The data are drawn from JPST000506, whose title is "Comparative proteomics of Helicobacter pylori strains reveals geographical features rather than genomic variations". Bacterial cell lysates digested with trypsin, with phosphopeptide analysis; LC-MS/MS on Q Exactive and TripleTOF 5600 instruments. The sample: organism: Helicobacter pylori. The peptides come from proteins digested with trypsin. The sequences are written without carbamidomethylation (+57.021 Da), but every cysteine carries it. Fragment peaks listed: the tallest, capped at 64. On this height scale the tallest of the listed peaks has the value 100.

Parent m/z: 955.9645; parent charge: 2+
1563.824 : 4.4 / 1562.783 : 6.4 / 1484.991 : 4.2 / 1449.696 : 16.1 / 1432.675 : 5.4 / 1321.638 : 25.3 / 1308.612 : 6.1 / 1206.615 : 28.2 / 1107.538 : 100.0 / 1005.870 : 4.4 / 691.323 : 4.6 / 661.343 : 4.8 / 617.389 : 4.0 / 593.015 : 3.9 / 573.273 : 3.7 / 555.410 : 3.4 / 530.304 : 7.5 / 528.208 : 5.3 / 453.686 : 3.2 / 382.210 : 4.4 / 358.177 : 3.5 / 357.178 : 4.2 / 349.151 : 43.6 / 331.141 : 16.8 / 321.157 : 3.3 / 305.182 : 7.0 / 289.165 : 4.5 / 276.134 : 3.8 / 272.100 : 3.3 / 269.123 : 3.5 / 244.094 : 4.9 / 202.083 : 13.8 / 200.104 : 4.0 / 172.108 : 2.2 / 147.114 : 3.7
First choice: NSFLQDVPYWMLQNR
Match confidence: confident, 99%
Molecular formula: C87H127N23O24S | Mass error: -0.0 ppm | Bond coverage: 9 of 14 | Neutral mass: 1909.914 Da | Stretches of unproven order: N1-S2, P8-W10, L12-Q13, N14-R15
Marked peaks: 1107.538 = y8; 349.151 = b3; 1206.615 = y9; 1321.638 = y10; 331.141 = b3-H2O; 1449.696 = y11; 202.083 = b2; 530.304 = y4; 1562.783 = y12; 1432.675 = y11-NH3; 244.094 = int QD; 661.343 = y5; 691.323 = int PYWML; 289.165 = y2; 357.178 = int LQD; 573.273 = b5-NH3; 321.157 = a3